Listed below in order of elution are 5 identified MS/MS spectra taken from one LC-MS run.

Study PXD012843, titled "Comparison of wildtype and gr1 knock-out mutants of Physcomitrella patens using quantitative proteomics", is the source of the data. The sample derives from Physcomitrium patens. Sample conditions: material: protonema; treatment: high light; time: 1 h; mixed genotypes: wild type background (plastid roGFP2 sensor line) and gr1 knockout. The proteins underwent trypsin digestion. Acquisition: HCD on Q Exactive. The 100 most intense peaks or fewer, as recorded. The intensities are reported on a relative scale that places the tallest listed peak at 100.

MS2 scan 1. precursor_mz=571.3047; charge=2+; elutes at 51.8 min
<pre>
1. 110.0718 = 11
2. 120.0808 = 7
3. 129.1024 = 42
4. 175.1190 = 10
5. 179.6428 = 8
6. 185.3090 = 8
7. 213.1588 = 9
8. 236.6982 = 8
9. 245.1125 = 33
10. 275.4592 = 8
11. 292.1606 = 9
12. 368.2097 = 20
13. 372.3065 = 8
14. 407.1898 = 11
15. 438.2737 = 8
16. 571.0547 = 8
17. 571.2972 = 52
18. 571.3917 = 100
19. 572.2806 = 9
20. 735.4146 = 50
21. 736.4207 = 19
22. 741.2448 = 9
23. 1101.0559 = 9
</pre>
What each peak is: 175.1190 y1; 735.4146 y7; 368.2097 y7++; 292.1606 b2; 407.1898 b3; 571.2972 precursor++; 736.4207 y7 iso1
Suggested sequence: KYDPPAPPTR 90%
Calculated monoisotopic mass: 1140.5928 Da
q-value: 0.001

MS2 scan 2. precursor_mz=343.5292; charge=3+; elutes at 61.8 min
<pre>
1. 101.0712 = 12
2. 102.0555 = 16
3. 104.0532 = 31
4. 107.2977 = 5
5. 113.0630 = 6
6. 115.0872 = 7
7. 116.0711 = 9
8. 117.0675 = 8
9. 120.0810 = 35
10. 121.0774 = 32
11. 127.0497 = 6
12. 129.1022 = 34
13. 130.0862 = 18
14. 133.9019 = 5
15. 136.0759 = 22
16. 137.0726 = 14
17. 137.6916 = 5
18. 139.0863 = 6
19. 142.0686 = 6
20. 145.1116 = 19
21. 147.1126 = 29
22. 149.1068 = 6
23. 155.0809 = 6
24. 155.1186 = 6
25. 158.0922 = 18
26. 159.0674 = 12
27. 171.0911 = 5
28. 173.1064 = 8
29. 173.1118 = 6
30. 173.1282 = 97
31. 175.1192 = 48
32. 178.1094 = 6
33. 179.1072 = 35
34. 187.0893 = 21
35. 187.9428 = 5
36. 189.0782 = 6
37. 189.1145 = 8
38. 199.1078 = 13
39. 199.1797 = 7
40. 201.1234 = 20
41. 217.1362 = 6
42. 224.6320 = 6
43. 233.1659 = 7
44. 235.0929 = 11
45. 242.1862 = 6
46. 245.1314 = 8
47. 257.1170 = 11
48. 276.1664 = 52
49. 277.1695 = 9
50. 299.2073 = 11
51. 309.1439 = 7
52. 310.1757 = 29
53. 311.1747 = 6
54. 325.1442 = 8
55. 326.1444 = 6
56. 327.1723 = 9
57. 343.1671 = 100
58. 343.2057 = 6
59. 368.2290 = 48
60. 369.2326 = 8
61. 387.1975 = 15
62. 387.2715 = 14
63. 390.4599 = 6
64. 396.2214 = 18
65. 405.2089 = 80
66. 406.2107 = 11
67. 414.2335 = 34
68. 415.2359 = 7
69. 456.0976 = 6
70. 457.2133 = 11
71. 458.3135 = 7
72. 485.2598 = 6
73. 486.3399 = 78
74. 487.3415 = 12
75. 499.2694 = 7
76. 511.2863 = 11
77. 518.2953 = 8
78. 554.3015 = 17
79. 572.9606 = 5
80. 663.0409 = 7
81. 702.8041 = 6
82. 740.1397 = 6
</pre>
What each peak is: 175.1192 y1; 276.1664 y2; 405.2089 y3; 518.2953 y4; 242.1862 b2; 299.2073 b3; 414.2335 b4; 511.2863 b5; 158.0922 y1-NH3; 387.1975 y3-H2O; 396.2214 b4-H2O; 199.1078 b4-NH3++; 102.0555 imm E; 277.1695 y2 iso1; 406.2107 y3 iso1; 415.2359 b4 iso1
Suggested sequence: KLGDPLETR 99%
Calculated monoisotopic mass: 1027.5662 Da
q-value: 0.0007

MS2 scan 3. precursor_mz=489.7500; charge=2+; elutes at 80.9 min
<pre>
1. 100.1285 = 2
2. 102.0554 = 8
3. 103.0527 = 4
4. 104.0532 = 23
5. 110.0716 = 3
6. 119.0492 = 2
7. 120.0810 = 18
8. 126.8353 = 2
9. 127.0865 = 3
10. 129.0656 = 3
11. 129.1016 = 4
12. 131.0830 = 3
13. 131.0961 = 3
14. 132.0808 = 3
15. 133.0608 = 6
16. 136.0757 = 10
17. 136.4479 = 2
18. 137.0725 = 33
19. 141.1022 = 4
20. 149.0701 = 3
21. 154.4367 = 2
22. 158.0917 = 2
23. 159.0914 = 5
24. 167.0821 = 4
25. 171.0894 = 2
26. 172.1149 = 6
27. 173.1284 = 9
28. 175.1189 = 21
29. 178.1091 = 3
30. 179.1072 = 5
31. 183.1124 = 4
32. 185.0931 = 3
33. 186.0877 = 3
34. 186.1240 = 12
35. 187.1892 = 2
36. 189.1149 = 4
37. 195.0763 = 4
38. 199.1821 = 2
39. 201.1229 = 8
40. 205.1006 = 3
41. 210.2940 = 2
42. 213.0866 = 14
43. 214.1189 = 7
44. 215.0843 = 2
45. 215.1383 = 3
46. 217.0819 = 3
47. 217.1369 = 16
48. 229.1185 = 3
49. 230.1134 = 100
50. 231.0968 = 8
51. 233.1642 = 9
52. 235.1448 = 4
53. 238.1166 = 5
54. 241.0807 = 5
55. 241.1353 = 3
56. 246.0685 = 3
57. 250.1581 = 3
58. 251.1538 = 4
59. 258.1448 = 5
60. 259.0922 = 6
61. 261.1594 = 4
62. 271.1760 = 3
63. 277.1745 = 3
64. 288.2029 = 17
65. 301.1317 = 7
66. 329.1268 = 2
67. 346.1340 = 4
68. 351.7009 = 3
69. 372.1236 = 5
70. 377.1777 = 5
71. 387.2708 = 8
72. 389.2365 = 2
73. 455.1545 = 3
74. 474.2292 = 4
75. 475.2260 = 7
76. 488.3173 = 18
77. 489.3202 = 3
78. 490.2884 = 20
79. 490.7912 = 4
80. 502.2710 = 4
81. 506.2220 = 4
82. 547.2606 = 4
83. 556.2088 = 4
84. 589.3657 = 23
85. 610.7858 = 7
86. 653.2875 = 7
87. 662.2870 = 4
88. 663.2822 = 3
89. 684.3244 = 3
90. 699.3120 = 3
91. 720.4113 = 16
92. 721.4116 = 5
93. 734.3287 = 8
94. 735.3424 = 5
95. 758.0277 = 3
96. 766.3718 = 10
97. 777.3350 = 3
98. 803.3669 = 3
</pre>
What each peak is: 175.1189 y1; 288.2029 y2; 387.2708 y3; 589.3657 y5; 720.4113 y6; 259.0922 b2; 158.0917 y1-NH3; 271.1760 y2-NH3; 351.7009 y6-H2O++; 241.0807 b2-H2O; 372.1236 b3-H2O; 102.0554 a1; 231.0968 a2; 104.0532 imm M; 721.4116 y6 iso1
Suggested sequence: EEMTTVLR 95%
Calculated monoisotopic mass: 977.4852 Da
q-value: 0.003

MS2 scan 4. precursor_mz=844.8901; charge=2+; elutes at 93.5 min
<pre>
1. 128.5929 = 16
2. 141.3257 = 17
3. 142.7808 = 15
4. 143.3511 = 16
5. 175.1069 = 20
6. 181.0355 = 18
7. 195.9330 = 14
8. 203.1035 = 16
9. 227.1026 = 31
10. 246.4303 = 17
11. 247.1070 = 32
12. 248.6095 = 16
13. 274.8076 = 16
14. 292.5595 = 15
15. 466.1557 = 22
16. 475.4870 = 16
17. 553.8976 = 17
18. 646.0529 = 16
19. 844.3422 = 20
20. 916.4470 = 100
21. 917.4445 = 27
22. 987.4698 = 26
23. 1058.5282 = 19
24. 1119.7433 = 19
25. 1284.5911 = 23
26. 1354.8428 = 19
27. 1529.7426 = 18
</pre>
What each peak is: 916.4470 y8; 987.4698 y9; 1058.5282 y10; 1284.5911 y12; 203.1035 b2; 175.1069 a2; 917.4445 y8 iso1
Suggested sequence: TTDSPEAAPEPDMTVK 90%
Calculated monoisotopic mass: 1687.7611 Da
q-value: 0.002

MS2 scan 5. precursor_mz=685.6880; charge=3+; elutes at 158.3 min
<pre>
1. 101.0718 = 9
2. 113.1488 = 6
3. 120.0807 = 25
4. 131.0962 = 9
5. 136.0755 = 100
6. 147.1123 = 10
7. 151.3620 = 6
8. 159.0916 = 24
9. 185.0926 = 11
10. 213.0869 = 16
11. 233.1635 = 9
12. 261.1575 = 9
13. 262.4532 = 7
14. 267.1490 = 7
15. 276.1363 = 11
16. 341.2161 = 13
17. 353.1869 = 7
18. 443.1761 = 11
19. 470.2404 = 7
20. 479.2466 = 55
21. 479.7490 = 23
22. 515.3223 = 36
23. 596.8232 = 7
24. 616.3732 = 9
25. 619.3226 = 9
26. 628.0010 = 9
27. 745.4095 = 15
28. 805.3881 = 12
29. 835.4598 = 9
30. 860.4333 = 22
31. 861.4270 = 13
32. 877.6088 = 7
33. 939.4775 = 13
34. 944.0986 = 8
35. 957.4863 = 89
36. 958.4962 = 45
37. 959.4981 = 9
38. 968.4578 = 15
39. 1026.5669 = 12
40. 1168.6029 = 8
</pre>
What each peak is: 147.1123 y1; 515.3223 y5; 616.3732 y6; 745.4095 y7; 860.4333 y8; 957.4863 y9; 479.2466 y9++; 261.1575 b2; 939.4775 y9-H2O; 470.2404 y9-H2O++; 805.3881 b7-NH3; 968.4578 b8-NH3; 233.1635 a2; 185.0926 int. PD-CO; 213.0869 int. PD; 443.1761 int. PDET; 101.0718 imm Q; 120.0807 imm F; 136.0755 imm Y; 479.7490 y9++ iso1; 958.4962 y9 iso1; 959.4981 y9 iso2
Suggested sequence: IFFQNTAYLPDETPASLK 90%
Calculated monoisotopic mass: 2054.0361 Da
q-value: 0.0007